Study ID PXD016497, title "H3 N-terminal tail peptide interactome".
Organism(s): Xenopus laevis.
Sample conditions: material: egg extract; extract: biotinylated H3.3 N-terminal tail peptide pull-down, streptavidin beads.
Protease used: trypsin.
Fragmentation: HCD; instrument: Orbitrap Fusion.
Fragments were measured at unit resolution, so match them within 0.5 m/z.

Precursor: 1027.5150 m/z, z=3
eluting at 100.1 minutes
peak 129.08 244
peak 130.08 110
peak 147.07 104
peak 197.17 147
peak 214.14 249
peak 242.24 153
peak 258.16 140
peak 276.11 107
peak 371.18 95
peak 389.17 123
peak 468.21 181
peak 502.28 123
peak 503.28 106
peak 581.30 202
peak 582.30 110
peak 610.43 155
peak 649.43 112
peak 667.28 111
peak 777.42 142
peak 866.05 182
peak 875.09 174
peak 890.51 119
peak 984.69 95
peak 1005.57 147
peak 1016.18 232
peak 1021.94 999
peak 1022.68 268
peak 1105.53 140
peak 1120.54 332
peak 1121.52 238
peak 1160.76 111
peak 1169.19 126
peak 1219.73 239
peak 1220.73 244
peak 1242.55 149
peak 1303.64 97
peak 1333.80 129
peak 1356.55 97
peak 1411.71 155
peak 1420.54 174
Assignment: QLENLEQQKYDDEDIVDDIKFLLEK (0.99)
Modified residues: none | Precursor mass error: -0.2 ppm | Matched intensity: 54% | Cleavages seen: 14 of 24 | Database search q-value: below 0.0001
Fragment ions: 129.08 y1-H2O; 147.07 y1; 214.14 a2; 242.24 b2; 258.16 y2-H2O; 276.11 y2; 371.18 b3; 389.17 y3; 468.21 b4-NH3; 502.28 y4; 581.30 b5-NH3; 610.43 y10++; 649.43 y5; 777.42 y6; 866.05 b14-H2O++ or y21+++; 875.09 b14++; 890.51 y7; 1005.57 y8; 1120.54 y9; 1121.52 y9 isotope; 1219.73 y10; 1242.55 y20++; 1420.54 y23++